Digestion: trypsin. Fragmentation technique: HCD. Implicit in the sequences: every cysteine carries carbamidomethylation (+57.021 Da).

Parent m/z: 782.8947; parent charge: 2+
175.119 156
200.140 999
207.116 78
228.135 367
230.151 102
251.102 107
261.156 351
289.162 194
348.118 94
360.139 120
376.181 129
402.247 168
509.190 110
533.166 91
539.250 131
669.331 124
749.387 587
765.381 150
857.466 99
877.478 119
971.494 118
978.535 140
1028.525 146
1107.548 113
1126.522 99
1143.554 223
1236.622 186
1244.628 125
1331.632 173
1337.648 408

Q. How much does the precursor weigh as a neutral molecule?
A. The m/z less the proton mass (1.00728), all multiplied by 2, is 1563.775 Da.

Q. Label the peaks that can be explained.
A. y2 +NK = 261.156; y3 +D = 376.181; y4 +Y = 539.250; y6 +PI = 749.387; y7 +K = 877.478; y8 +T = 978.535; y9 +E = 1107.548; y10 +E = 1236.622; y11 +T = 1337.648; y11 2+ = 669.331; b2 +NL = 228.135; a2 = 200.140; internal TK = 230.151; internal TEE = 360.139

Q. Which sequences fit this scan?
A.
1. NLTEETKPIYDNK [fairly confident, 90%]
Probably mixed in: FSSTDGNNNNIINR, charge 2, m/z 783.37; its peaks: y1 = 175.119; y2 = 289.162; y3 = 402.247; y9 = 1028.525; y10 = 1143.554; y12 = 1331.632